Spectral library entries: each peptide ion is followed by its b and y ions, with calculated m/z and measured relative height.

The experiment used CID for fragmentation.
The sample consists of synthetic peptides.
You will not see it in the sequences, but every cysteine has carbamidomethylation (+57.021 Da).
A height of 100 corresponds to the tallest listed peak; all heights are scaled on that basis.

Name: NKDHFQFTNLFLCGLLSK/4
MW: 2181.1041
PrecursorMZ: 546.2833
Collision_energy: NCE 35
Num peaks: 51
165.749 1 b(4)+++
174.118 1 y(3)++
234.145 3 y(2)+
243.145 3 b(2)+
248.119 1 b(4)++
257.458 1 b(6)+++
259.171 1 y(5)++
306.480 1 b(7)+++
321.653 1 b(5)++
339.186 11 y(6)++
340.163 2 b(8)+++
347.229 4 y(3)+
358.172 2 b(3)+
378.177 1 b(9)+++
395.728 19 y(7)++
415.872 8 b(10)+++
459.217 6 b(7)++
460.313 7 y(4)+
464.895 30 b(11)+++
469.262 10 y(8)++
495.231 5 b(4)+
502.589 46 b(12)+++
509.741 9 b(8)++
517.334 25 y(5)+
566.762 15 b(9)++
574.940 3 b(14)+++
582.826 2 y(10)++
612.635 10 b(15)+++
623.304 100 b(10)++
647.329 4 y(16)+++
650.329 11 b(16)+++
677.365 36 y(6)+
679.340 12 b(17)+++
696.838 81 b(11)++
706.884 3 y(12)++
753.380 25 b(12)++
770.358 4 b(6)+
770.913 4 y(13)++
790.449 37 y(7)+
833.396 2 b(13)++
844.447 1 y(14)++
861.906 5 b(14)++
912.977 1 y(15)++
917.426 1 b(7)+
918.448 5 b(15)++
937.518 3 y(8)+
974.991 1 b(16)++
1018.474 1 b(8)+
1018.507 1 b(17)++
1034.538 1 y(17)++
1245.601 1 b(10)+

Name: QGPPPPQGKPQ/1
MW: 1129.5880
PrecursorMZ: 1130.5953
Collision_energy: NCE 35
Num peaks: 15
372.224 2 y(3)+
380.193 1 b(4)+
429.246 2 y(4)+
477.246 1 b(5)+
557.304 1 y(5)+
574.298 7 b(6)+
654.357 2 y(6)+
702.357 70 b(7)+
751.410 13 y(7)+
759.378 5 b(8)+
848.462 20 y(8)+
887.473 19 b(9)+
945.515 100 y(9)+
984.526 3 b(10)+
1002.537 4 y(10)+

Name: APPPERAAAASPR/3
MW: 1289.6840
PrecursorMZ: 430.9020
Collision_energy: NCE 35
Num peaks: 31
169.097 7 b(2)+
175.119 1 y(1)+
180.106 1 y(3)++
251.143 1 y(5)++
266.150 1 b(3)+
272.172 1 y(2)+
286.661 1 y(6)++
322.180 1 y(7)++
324.677 1 b(6)++
359.204 1 y(3)+
360.195 1 b(7)++
363.203 1 b(4)+
395.714 3 b(8)++
400.230 1 y(8)++
431.233 1 b(9)++
464.752 1 y(9)++
466.751 1 b(10)++
492.245 1 b(5)+
501.278 1 y(5)+
510.267 1 b(11)++
513.278 7 y(10)++
558.793 1 b(12)++
561.804 100 y(11)++
572.315 1 y(6)+
610.331 1 y(12)++
643.352 1 y(7)+
648.346 1 b(6)+
719.383 1 b(7)+
790.421 1 b(8)+
799.453 1 y(8)+
861.458 1 b(9)+

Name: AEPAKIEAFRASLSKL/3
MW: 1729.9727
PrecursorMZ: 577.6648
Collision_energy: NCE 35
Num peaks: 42
174.118 1 y(3)++
201.087 4 b(2)+
249.140 1 b(5)++
260.197 1 y(2)+
274.176 1 y(5)++
298.140 1 b(3)+
347.229 1 y(3)+
369.177 1 b(4)+
370.203 1 b(7)++
460.313 1 y(4)+
461.279 3 y(8)++
479.256 1 b(9)++
496.798 4 y(9)++
497.272 3 b(5)+
547.345 1 y(5)+
557.306 2 b(10)++
561.319 4 y(10)++
592.825 3 b(11)++
610.356 1 b(6)+
617.861 7 y(11)++
618.382 7 y(6)+
636.341 11 b(12)++
681.909 6 y(12)++
692.883 3 b(13)++
717.427 8 y(13)++
736.399 6 b(14)++
739.398 2 b(7)+
765.954 100 y(14)++
774.483 1 y(7)+
800.446 19 b(15)++
810.436 1 b(8)+
830.475 1 y(15)++
921.552 1 y(8)+
957.504 1 b(9)+
992.589 1 y(9)+
1113.605 1 b(10)+
1121.631 1 y(10)+
1184.642 1 b(11)+
1234.715 1 y(11)+
1271.674 1 b(12)+
1362.810 1 y(12)+
1384.758 1 b(13)+

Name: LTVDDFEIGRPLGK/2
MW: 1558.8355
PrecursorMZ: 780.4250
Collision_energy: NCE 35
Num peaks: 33
314.207 1 b(3)+
317.218 2 y(3)+
370.742 1 y(7)++
414.271 30 y(4)+
429.234 6 b(4)+
435.264 1 y(8)++
508.798 10 y(9)++
544.261 10 b(5)+
566.311 25 y(10)++
570.372 13 y(5)+
573.793 1 b(10)++
622.320 1 b(11)++
623.825 24 y(11)++
627.394 100 y(6)+
673.359 76 y(12)++
678.862 1 b(12)++
691.330 4 b(6)+
707.372 5 b(13)++
723.883 23 y(13)++
740.478 61 y(7)+
820.372 8 b(7)+
869.520 41 y(8)+
933.456 5 b(8)+
990.478 1 b(9)+
1016.589 53 y(9)+
1131.616 28 y(10)+
1146.579 58 b(10)+
1243.632 1 b(11)+
1246.643 23 y(11)+
1345.711 11 y(12)+
1356.716 14 b(12)+
1413.737 5 b(13)+
1446.759 1 y(13)+

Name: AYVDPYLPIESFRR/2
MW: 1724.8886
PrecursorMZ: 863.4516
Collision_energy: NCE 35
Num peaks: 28
331.220 1 y(2)+
334.176 1 b(3)+
449.203 1 b(4)+
452.754 2 y(7)++
478.288 1 y(3)+
509.296 1 y(8)++
546.256 1 b(5)+
565.320 1 y(4)+
590.827 1 y(9)++
639.354 100 y(10)++
694.363 1 y(5)+
696.867 1 y(11)++
709.319 1 b(6)+
746.401 1 y(12)++
776.396 1 b(13)++
807.447 1 y(6)+
822.403 1 b(7)+
904.500 3 y(7)+
919.456 1 b(8)+
1017.584 1 y(8)+
1032.540 1 b(9)+
1161.583 1 b(10)+
1180.647 1 y(9)+
1277.700 1 y(10)+
1392.727 1 y(11)+
1395.683 1 b(12)+
1491.795 1 y(12)+
1551.784 1 b(13)+

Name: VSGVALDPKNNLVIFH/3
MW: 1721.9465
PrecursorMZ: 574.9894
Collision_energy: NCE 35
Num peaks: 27
187.108 4 b(2)+
244.129 2 b(3)+
303.145 2 y(2)+
343.198 7 b(4)+
371.716 1 y(6)++
414.235 4 b(5)+
416.229 5 y(3)+
491.272 1 b(10)++
515.298 16 y(4)+
527.319 7 b(6)+
541.311 78 y(9)++
548.293 5 b(11)++
598.825 12 y(10)++
604.835 12 b(12)++
628.382 2 y(5)+
642.346 19 b(7)+
654.370 3 b(13)++
655.367 31 y(11)++
690.885 72 y(12)++
740.420 7 y(13)++
742.425 3 y(6)+
768.930 100 y(14)++
784.446 1 b(15)++
812.446 45 y(15)++
856.468 1 y(7)+
867.493 1 b(9)+
1081.615 1 y(9)+

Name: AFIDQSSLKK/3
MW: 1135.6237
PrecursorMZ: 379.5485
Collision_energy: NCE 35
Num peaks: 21
138.108 1 y(2)++
147.113 1 y(1)+
194.650 1 y(3)++
219.113 12 b(2)+
238.166 1 y(4)++
275.208 1 y(2)+
281.682 1 y(5)++
332.197 1 b(3)+
345.711 2 y(6)++
388.292 1 y(3)+
403.224 9 y(7)++
447.224 1 b(4)+
459.766 100 y(8)++
475.324 1 y(4)+
495.766 1 b(9)++
533.301 8 y(9)++
562.356 1 y(5)+
575.282 1 b(5)+
662.314 1 b(6)+
690.414 1 y(6)+
805.441 1 y(7)+

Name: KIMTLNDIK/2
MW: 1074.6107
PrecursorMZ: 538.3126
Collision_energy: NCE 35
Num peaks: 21
242.186 9 b(2)+
245.137 1 y(4)++
260.197 46 y(2)+
294.183 1 b(5)++
352.203 1 y(6)++
373.227 3 b(3)+
375.224 1 y(3)+
408.718 1 b(7)++
417.723 1 y(7)++
465.260 1 b(8)++
474.265 2 y(8)++
474.274 2 b(4)+
489.267 4 y(4)+
587.359 2 b(5)+
602.351 5 y(5)+
701.401 1 b(6)+
703.398 14 y(6)+
816.428 100 b(7)+
834.439 62 y(7)+
929.512 12 b(8)+
947.523 46 y(8)+

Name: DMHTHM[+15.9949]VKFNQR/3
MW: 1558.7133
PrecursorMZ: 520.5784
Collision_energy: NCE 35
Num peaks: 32
152.092 1 y(2)++
175.119 4 y(1)+
209.114 2 y(3)++
243.094 1 b(4)++
247.075 3 b(2)+
282.648 1 y(4)++
303.178 2 y(2)+
311.624 4 b(5)++
346.696 11 y(5)++
384.134 16 b(3)+
385.141 12 b(6)++
396.230 7 y(6)++
417.220 49 y(3)+
434.676 7 b(7)++
469.747 24 y(7)++
485.181 30 b(4)+
538.277 25 y(8)++
564.289 56 y(4)+
572.257 5 b(9)++
588.801 100 y(9)++
622.240 10 b(5)+
629.279 3 b(10)++
657.330 71 y(10)++
692.384 20 y(5)+
693.308 11 b(11)++
769.276 4 b(6)+
791.452 9 y(6)+
868.344 8 b(7)+
938.488 3 y(7)+
996.439 1 b(8)+
1075.547 1 y(8)+
1176.594 1 y(9)+

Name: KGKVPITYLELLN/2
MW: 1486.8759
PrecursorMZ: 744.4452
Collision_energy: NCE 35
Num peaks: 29
246.145 4 y(2)+
312.216 2 b(6)++
314.219 2 b(3)+
359.229 3 y(3)+
362.739 1 b(7)++
413.287 28 b(4)+
444.271 1 b(8)++
488.271 3 y(4)+
500.813 4 b(9)++
510.340 2 b(5)+
565.334 11 b(10)++
601.356 3 y(5)+
621.876 46 b(11)++
623.424 18 b(6)+
651.887 2 y(11)++
678.419 100 b(12)++
724.472 10 b(7)+
764.419 2 y(6)+
865.467 5 y(7)+
887.535 11 b(8)+
978.551 2 y(8)+
1000.619 13 b(9)+
1075.603 16 y(9)+
1129.662 16 b(10)+
1174.672 2 y(10)+
1242.746 21 b(11)+
1302.767 1 y(11)+
1355.830 3 b(12)+
1359.788 5 y(12)+